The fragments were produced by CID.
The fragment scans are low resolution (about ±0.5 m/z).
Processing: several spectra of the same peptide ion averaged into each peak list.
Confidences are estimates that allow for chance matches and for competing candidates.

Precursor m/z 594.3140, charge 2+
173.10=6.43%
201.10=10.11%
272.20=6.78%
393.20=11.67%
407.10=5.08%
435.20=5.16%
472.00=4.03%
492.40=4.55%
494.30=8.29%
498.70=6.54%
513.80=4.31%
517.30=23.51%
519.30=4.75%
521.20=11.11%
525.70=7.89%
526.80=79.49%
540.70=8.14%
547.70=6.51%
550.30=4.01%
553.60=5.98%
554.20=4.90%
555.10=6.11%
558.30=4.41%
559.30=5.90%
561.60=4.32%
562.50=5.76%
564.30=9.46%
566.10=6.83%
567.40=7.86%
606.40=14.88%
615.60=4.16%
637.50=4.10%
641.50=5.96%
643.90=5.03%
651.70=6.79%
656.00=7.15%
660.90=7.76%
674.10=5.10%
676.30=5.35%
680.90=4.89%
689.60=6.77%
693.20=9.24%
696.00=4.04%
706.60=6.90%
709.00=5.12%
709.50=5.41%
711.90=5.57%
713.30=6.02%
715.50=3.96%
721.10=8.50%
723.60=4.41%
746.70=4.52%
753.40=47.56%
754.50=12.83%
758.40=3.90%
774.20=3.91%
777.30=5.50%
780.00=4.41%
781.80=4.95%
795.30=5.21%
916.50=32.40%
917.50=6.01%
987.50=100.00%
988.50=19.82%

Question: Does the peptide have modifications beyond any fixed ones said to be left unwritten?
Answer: No, nothing to report.

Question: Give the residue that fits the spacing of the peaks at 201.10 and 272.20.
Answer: The two peaks differ by 71.10; this matches alanine (A), residue mass 71.04.

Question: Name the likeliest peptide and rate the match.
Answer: TVAYFNVFAR - 0.99

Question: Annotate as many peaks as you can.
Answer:
- y3, 393.20
- y4, 492.40
- y5, 606.40
- y6, 753.40
- y7, 916.50
- y8, 987.50
- y8 2+, 494.30
- b2, 201.10
- b3, 272.20
- b4, 435.20
- b7, 795.30
- b5-H2O, 564.30
- b7-H2O, 777.30
- a2, 173.10
- y6 13C, 754.50
- y7 13C, 917.50
- y8 13C, 988.50